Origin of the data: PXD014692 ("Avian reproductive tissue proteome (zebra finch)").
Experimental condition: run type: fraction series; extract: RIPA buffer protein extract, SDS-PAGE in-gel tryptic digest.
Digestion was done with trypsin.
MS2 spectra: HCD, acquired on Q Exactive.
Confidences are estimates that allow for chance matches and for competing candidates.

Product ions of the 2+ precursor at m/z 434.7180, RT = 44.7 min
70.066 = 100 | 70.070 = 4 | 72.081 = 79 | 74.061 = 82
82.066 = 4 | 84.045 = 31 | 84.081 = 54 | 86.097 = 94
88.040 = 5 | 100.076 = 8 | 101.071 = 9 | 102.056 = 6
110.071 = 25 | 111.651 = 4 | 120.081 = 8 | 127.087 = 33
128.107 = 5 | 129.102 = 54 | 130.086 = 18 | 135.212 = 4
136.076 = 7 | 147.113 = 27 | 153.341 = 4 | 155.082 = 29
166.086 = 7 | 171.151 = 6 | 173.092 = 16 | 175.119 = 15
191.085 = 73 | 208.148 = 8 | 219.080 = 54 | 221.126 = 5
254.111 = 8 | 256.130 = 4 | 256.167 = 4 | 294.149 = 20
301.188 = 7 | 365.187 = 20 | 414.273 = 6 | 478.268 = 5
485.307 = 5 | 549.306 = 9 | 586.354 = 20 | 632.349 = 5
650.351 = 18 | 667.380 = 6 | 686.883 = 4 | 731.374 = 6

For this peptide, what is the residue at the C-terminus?
K (lysine).

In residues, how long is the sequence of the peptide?
Its length is 8 residues.

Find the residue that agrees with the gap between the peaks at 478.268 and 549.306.
The gap equals 71.038 and corresponds to alanine (A), which has a residue mass of 71.037.

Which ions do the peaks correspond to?
147.113 is y1 +K, 294.149 is y2 +M[+15.9949], 365.187 is y3 +A, 478.268 is y4 +L, 549.306 is y5 +A, 650.351 is y6 +T, 219.080 is b2 +M[+15.9949]A, 129.102 is y1-H2O, 130.086 is y1-NH3, 301.188 is y3-CH4SO, 414.273 is y4-CH4SO, 485.307 is y5-CH4SO, 586.354 is y6-CH4SO, 632.349 is y6-H2O, 155.082 is b2-CH4SO, 256.130 is b3-CH4SO, 191.085 is a2, 256.167 is int(ALA), 74.061 is immonium T, 84.081 is immonium K-NH3, 86.097 is immonium L/I

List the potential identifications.
M[+15.9949]ATALAM[+15.9949]K (high)

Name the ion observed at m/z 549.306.
Peak m/z 549.306 -> y5: the last 5 residues (ALAMK), charge 1+.

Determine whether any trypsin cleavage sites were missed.
No, none.

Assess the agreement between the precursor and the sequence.
Compared with the calculated m/z (434.7170), the error amounts to +2.3 ppm.